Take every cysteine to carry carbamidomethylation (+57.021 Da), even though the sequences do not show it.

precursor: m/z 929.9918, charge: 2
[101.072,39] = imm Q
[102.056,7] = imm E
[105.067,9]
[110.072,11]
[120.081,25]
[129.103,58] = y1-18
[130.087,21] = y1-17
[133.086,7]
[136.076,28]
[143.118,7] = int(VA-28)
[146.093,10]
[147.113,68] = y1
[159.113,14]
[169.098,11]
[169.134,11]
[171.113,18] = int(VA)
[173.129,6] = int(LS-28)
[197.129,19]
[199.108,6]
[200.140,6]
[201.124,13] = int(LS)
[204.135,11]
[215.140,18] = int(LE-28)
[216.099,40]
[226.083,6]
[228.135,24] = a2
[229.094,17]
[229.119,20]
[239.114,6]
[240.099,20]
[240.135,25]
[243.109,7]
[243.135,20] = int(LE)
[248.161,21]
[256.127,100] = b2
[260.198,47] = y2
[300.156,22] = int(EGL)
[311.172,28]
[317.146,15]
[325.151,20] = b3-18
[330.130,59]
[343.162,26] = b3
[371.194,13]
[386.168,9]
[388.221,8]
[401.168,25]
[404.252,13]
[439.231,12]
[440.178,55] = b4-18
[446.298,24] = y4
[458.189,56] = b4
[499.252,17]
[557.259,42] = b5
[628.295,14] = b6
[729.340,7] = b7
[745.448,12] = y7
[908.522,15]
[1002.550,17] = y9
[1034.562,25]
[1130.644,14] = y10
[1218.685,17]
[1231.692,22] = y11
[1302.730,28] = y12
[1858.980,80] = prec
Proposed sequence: (+27.99)-NLSDVATKQEGLESVLK
Estimated probability: 90%
Mods: formylation on the N-terminus
Elemental formula: C79H135N21O30
Backbone bonds with an ion: 11 of 16
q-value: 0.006
Protein: Junction plakoglobin (Jup, Q02257)
Protein positions: 378-394
Protein's organism: Mus musculus

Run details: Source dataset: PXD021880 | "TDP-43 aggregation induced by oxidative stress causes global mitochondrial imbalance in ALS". The material is from Mus musculus. The sample was digested using trypsin. Source instrument: Q Exactive HF. Fragments with a clear isotope pattern were recalculated as singly charged ions.